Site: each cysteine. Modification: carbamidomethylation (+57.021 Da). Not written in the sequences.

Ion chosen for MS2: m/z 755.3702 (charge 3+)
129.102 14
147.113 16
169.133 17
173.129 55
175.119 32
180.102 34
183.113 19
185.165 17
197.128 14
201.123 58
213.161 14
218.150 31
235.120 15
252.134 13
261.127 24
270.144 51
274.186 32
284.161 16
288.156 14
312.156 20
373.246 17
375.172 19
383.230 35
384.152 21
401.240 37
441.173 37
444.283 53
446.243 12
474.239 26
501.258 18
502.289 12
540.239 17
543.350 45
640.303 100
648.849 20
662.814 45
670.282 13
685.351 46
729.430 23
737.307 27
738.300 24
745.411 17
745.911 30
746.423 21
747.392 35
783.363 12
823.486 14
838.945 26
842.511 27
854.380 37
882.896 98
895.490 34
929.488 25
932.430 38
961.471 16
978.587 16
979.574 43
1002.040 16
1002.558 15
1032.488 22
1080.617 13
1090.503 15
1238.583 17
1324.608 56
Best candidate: VTSLVGPNGDPHEFEPSPADAK (confidence 99%)
Intensity explained: 41%; Cleavages seen: 11 of 21; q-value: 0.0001; Observed mass: 2263.089 Da
Peaks accounted for: [(129.102, "y1-H2O+"), (147.113, "y1+"), (173.129, "a2+"), (183.113, "b2-H2O+"), (201.123, "b2+"), (218.150, "y2+"), (270.144, "b3-H2O+"), (288.156, "b3+"), (373.246, "a4+"), (383.230, "b4-H2O+"), (384.152, "internal PNGD"), (401.240, "b4+"), (662.814, "y12++"), (685.351, "y7+"), (854.380, "y16++"), (882.896, "y17++"), (932.430, "y18++"), (961.471, "y9+"), (1032.488, "y20++"), (1090.503, "y10+"), (1324.608, "y12+")]

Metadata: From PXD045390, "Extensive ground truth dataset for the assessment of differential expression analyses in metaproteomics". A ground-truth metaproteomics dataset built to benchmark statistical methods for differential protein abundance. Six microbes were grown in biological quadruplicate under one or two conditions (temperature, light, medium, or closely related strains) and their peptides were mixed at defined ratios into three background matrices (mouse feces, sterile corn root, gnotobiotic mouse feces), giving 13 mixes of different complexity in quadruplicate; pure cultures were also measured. Enzyme used for proteolysis: trypsin. The measurements used Orbitrap Exploris 480 as the mass spectrometer and HCD for fragmentation.